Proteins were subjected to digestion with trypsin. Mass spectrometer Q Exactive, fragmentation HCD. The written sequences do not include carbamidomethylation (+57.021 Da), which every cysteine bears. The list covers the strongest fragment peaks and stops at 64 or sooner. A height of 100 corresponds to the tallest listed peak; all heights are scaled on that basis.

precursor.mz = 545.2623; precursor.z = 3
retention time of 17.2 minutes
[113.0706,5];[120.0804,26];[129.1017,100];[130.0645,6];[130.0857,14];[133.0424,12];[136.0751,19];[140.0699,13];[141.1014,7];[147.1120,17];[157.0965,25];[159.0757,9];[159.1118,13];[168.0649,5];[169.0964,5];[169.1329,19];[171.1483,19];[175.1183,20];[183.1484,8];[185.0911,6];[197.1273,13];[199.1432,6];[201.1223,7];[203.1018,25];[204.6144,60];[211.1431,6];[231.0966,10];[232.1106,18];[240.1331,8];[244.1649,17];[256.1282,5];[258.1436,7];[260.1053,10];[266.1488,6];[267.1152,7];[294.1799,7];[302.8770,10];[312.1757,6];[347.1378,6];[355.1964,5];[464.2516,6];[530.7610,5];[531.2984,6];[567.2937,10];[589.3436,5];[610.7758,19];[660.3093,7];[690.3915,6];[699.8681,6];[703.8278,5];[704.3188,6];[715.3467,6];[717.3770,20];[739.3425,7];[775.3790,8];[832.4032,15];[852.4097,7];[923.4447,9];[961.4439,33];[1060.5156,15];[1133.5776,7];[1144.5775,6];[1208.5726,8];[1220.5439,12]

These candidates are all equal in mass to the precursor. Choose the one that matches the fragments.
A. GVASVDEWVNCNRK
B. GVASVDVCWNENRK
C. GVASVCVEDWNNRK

GVASVCVEDWNNRK, candidate C. Series b and y, matched ions: 7 for A, 7 for B and 13 for C.

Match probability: 0.99
Peak assignments: y1 = 147.1120; y4 = 531.2984; y5 = 717.3770; y6 = 832.4032; y7 = 961.4439; y8 = 1060.5156; y8^2 = 530.7610; y9 = 1220.5439; y9^2 = 610.7758; y10^2 = 660.3093; y11^2 = 703.8278; y12^2 = 739.3425; b2 = 157.0965; y1-NH3 = 130.0857; a2 = 129.1017; int. VAS-H2O = 240.1331; int. VAS = 258.1436; int. SVC = 347.1378; immonium C(cam) = 133.0424